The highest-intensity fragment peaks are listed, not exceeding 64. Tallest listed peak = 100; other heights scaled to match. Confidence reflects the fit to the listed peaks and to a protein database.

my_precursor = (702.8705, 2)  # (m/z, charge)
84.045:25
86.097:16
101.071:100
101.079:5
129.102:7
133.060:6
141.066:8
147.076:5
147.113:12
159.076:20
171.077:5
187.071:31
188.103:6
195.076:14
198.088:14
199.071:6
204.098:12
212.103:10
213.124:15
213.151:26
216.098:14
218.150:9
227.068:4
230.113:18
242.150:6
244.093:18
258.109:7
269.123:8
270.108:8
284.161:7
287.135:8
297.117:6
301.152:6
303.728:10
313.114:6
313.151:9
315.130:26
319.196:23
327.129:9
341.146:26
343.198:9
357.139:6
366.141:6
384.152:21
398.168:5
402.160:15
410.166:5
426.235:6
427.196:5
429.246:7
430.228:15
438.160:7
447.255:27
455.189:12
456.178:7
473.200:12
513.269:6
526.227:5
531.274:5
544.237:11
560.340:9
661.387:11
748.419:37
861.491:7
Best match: ADQSAALSTIQTAK - high
Mass error: +0.6 ppm
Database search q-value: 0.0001
Source protein: Exopolysaccharide export protein/domain GumC/Wzc1 (GumC) (R53137_KAKDMLNK_00104, A0ABN9YNG7)
Location: 640-653
Measured neutral mass: 1403.726 Da
Fragment assignments:
Q-NH3 immonium: 84.045
L/I immonium: 86.097
Q immonium: 101.071
y1-H2O: 129.102
y1: 147.113
a2: 159.076
b2: 187.071
int QS-CO: 188.103
int QS-H2O: 198.088
int QT-H2O: 212.103
int QS: 216.098
y2: 218.150
int QT: 230.113
int IQ: 242.150
int DQ: 244.093
a3: 287.135
b3-H2O: 297.117
int QTA: 301.152
b3: 315.130
y3: 319.196
int TIQ: 343.198
b4-H2O: 384.152
b4: 402.160
y4-H2O: 429.246
y4-NH3: 430.228
y4: 447.255
b5-H2O: 455.189
b5: 473.200
b6-H2O: 526.227
b6: 544.237
y5: 560.340
y6: 661.387
y7: 748.419

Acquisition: The sample originates from Fructobacillus tropaeoli. The sample: strain: CRL 2034; material: cell-free extract; medium: MRSf; time: 24 h growth; extract: size-exclusion chromatography selenium peak fraction, trypsin digest. Proteins were subjected to digestion with trypsin. Instrument used: Q Exactive HF. Fragmentation used: HCD.